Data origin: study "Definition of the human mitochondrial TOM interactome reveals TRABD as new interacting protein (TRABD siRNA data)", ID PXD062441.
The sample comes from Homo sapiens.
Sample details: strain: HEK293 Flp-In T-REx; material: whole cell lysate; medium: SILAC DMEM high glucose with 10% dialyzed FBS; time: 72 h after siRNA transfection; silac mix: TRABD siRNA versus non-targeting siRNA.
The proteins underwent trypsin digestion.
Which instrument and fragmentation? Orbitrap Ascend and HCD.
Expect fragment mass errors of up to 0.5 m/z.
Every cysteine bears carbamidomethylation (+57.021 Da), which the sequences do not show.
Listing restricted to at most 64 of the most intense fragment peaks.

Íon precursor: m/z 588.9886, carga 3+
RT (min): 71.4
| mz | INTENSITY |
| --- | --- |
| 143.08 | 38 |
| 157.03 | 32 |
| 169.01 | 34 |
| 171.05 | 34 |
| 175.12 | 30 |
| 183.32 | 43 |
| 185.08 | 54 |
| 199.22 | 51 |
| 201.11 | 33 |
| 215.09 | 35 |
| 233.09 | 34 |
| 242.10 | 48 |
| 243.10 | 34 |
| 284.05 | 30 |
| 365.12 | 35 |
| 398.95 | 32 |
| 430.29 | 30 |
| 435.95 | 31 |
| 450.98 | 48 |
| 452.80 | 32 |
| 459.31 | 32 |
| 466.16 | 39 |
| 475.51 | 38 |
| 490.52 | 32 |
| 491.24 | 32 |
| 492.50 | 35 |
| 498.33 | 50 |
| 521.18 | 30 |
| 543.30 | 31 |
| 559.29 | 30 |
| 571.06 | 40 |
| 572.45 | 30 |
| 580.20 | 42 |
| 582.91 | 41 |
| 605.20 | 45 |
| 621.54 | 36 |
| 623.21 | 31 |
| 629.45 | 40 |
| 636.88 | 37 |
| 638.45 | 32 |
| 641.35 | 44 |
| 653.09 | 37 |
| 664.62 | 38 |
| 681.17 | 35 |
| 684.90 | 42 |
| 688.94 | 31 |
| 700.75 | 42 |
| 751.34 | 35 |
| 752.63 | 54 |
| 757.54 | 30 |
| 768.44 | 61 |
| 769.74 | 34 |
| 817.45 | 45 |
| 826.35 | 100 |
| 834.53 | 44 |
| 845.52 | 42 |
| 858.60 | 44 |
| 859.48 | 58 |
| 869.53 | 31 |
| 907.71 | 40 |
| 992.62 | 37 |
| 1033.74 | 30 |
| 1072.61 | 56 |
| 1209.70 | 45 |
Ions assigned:
185.08: y1
201.11: a2
498.33: y4
629.45: y5
757.54: y7
826.35: y15²⁺
858.60: y8
1072.61: y10
1209.70: y11
Candidate: IDDVLHTLTGAMSLLR[+10.0083] (99%)
PTMs: a heavy SILAC label on R16
Elemental formula: C70[13C]6H131N17[15N]4O24S
Theoretical neutral mass: 1763.9479 Da
Error: -2.2 ppm
Matched intensity: 18%
Bonds covered: 8 of 15
Precursor neutral mass: 1763.944 Da